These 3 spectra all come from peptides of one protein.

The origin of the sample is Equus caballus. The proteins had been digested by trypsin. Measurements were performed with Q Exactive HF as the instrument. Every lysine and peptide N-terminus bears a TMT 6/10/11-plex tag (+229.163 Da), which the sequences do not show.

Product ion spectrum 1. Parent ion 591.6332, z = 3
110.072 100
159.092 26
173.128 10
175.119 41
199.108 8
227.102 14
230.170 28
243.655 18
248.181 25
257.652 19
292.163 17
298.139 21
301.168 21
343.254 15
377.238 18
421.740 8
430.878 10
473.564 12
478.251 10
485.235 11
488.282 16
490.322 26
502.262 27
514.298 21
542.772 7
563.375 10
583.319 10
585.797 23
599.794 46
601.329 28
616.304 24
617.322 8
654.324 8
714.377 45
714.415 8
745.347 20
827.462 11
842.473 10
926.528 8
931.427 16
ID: FHSLQWENPTER
Conf.: secure, 99%
Fragment assignments: 110.072 -> Imm-H; 175.119 -> y1; 230.170 -> tag ion; 601.329 -> b3; 502.262 -> y4; 159.092 -> Imm-W; 616.304 -> y5; 514.298 -> b2; 301.168 -> b3++; 745.347 -> y6; 257.652 -> b2++; 377.238 -> b1; 292.163 -> b3-H2O++; 931.427 -> y7; 485.235 -> y4-NH3; 842.473 -> b5; 583.319 -> b3-H2O; 421.740 -> b5++; 199.108 -> int PT; 714.415 -> b4

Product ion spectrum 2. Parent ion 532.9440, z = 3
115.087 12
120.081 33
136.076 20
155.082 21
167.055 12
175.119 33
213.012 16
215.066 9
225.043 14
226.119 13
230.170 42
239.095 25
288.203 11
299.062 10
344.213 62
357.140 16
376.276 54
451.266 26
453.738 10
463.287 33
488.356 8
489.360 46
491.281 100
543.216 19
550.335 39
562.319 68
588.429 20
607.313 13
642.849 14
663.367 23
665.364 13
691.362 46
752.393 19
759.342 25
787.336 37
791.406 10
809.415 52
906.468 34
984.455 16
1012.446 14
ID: NFAEPGSDVYLR
Conf.: secure, 99%
Fragment assignments: 491.281 -> b2; 562.319 -> b3; 344.213 -> b1; 809.415 -> y7; 691.362 -> b4; 230.170 -> tag ion; 550.335 -> y4; 906.468 -> y8; 463.287 -> a2; 120.081 -> Imm-F; 175.119 -> y1; 451.266 -> y3; 663.367 -> a4; 155.082 -> int PG; 136.076 -> Imm-Y; 752.393 -> y6; 357.140 -> int PGSD; 665.364 -> y5; 288.203 -> y2; 791.406 -> y7-H2O; 453.738 -> y8++

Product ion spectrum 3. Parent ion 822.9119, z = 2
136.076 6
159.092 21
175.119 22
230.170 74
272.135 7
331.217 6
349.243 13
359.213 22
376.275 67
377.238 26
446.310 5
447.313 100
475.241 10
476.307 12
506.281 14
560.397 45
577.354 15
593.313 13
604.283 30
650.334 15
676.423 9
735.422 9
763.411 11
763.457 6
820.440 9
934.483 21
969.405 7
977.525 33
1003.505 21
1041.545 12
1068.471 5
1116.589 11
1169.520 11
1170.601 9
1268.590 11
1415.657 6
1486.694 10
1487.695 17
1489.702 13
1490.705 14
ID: FVTVSYDEWNR
Conf.: secure, 99%
Fragment assignments: 230.170 -> tag ion; 604.283 -> y4; 377.238 -> b1; 175.119 -> y1; 159.092 -> Imm-W; 577.354 -> b3; 349.243 -> a1; 476.307 -> b2; 1041.545 -> b7; 1268.590 -> y10; 1169.520 -> y9; 475.241 -> y3; 676.423 -> b4; 969.405 -> y7; 272.135 -> y2-NH3; 136.076 -> Imm-Y; 763.457 -> b5; 1068.471 -> y8

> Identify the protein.
Glycogen debranching enzyme (AGL, A8BQB4).